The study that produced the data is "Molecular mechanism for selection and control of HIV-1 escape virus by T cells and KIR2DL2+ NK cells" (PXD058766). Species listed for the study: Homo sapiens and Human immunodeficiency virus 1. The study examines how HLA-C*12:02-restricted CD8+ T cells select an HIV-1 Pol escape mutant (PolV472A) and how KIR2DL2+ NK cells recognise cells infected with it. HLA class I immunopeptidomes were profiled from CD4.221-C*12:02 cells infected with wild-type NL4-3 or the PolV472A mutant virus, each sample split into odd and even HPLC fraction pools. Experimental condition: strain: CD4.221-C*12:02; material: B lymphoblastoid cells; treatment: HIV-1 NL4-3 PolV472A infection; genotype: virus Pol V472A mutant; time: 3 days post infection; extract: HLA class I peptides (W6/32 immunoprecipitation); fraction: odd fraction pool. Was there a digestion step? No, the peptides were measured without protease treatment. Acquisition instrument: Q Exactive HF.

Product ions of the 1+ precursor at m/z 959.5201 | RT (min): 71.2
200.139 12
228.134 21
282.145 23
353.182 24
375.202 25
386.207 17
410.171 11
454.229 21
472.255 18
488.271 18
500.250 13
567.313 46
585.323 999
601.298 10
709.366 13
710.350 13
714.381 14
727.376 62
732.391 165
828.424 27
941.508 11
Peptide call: NIFPPSATL
Chance of being right: 99%
Modifications: none
Precursor mass error: +0.5 ppm
Intensity explained: 97%
Measured neutral mass: 958.513 Da
Residues whose order the peaks leave open: N1-I2, P5-A7
Ion assignments: 585.32 y6, 732.39 y7, 727.38 b7, 567.31 y6-H2O, 828.42 b8, 375.20 b3, 353.18 int. PPSA, 282.15 int. PPS, 228.13 b2, 454.23 int. PPSAT, 488.27 y5, 472.26 b4, 714.38 y7-H2O, 709.37 b7-H2O, 710.35 b7-NH3, 200.14 a2, 941.51 prec-H2O